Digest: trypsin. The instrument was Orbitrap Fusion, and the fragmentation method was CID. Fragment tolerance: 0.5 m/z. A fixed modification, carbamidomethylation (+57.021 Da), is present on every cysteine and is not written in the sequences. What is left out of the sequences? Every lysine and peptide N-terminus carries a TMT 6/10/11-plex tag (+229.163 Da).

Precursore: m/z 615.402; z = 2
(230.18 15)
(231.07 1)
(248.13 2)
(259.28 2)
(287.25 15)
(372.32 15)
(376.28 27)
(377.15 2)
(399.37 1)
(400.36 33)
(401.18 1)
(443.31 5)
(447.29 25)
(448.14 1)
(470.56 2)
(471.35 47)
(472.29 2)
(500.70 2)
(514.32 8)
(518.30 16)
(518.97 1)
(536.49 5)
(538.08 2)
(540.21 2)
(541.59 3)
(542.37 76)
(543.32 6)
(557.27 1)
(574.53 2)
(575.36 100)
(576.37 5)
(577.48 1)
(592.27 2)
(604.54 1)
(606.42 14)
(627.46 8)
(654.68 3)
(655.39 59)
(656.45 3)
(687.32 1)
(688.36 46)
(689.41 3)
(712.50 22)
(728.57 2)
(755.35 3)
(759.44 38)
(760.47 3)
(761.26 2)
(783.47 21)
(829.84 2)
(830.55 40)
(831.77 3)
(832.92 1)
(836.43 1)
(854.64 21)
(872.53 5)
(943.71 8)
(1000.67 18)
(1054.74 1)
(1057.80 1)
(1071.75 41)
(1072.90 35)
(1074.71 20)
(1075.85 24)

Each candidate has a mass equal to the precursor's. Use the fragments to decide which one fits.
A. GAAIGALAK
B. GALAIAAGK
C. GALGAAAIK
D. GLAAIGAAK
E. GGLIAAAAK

Option D. Matching the b and y ions to the spectrum gives 11 for A, 12 for B, 8 for C, 16 for D and 10 for E.

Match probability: 99%
Ion assignments: 259.28 -> a1, 287.25 -> b1, 372.32 -> a2, 376.28 -> y1, 377.15 -> y1 isotope, 400.36 -> b2, 401.18 -> b2 isotope, 443.31 -> a3, 447.29 -> y2, 448.14 -> y2 isotope, 471.35 -> b3, 472.29 -> b3 isotope, 514.32 -> a4, 518.30 -> y3, 542.37 -> b4, 543.32 -> b4 isotope, 575.36 -> y4, 576.37 -> y4 isotope, 606.42 -> precursor-H2O^2, 627.46 -> a5, 655.39 -> b5, 656.45 -> b5 isotope, 688.36 -> y5, 689.41 -> y5 isotope, 712.50 -> b6, 759.44 -> y6, 760.47 -> y6 isotope, 783.47 -> b7, 830.55 -> y7, 854.64 -> b8, 943.71 -> y8